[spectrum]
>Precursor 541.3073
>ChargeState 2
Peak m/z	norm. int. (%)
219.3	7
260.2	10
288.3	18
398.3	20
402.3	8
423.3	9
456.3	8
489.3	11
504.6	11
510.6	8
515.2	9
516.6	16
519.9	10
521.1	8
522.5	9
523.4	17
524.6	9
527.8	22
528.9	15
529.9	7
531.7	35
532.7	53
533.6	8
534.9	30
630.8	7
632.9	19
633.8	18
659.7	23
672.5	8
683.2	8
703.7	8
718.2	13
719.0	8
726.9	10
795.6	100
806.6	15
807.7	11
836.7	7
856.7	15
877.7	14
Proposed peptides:
1. GFAFGLSGVVK [firm]
Formula: C52H80N12O13
Precursor mass error: +3.0 ppm
Intensity explained: 22%
Bond coverage: 6 of 10
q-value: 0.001
Stretches of unproven order: G1-F2, G5-L6, G8-V9, V10-K11
Annotation:
402.3  y4
423.3  b4
489.3  y5
532.7  precursor-H2O++
659.7  y7
806.6  y8
836.7  b9
877.7  y9

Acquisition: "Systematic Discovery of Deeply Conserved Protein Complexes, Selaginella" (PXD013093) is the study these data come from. The sample was prepared from Selaginella moellendorffii. The enzyme used for digestion was trypsin. Measurements were performed with Orbitrap Fusion Lumos as the instrument. The fragment scans are low resolution (about ±0.5 m/z).